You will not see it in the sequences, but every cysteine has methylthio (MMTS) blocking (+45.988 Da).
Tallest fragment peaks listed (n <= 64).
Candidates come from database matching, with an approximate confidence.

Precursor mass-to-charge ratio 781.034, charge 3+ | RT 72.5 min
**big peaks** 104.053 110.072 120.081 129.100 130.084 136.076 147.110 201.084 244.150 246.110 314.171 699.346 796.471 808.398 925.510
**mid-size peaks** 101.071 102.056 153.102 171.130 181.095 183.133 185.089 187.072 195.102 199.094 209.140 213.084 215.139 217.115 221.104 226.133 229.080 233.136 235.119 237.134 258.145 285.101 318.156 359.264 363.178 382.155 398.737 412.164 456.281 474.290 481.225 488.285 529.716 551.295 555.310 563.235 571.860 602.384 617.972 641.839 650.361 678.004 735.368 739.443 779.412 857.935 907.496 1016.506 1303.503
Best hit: MNPM(ox)HVFGEDEIEGHKDLVK, probability 75% / M(ox)NPMHVFGEDEIEGHKDLVK, probability 25%
The peaks do not settle the modification site.
Ions assigned, assuming the first:
110.072 → imm H
147.110 → y1
104.053 → imm M
925.510 → y8
808.398 → y14²⁺
120.081 → imm F
796.471 → y7
857.935 → y15²⁺
102.056 → imm E
474.290 → y4
602.384 → y5
359.264 → y3
1303.503 → b11
398.737 → y7²⁺
739.443 → y6
907.496 → y8-H2O
481.225 → int. PM(ox)HV
382.155 → int. PM(ox)H
641.839 → y11²⁺
563.235 → b5-CH4SO
456.281 → y4-H2O

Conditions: In terms of species, the sample is from Campylobacter jejuni subsp. jejuni 81116. The study characterises the oxidative Dsb disulfide-bond system of Campylobacter jejuni, combining structural and biochemical work on two monomeric DsbA proteins. Comparative proteomics of periplasmic extracts compared wild-type cells with a double mutant lacking DsbA1 and C8J_1298, with three biological replicates each, to identify Dsb substrates. Recorded for this sample: strain: 81116; genome: CP000814; material: cells; extract: periplasmic proteins (osmotic shock, TCA precipitation); medium: BHI with 5% fetal bovine serum; time: 16-18 h; setting: microaerobic, 37 °C. For digestion, trypsin was used. Acquisition was done on Q Exactive.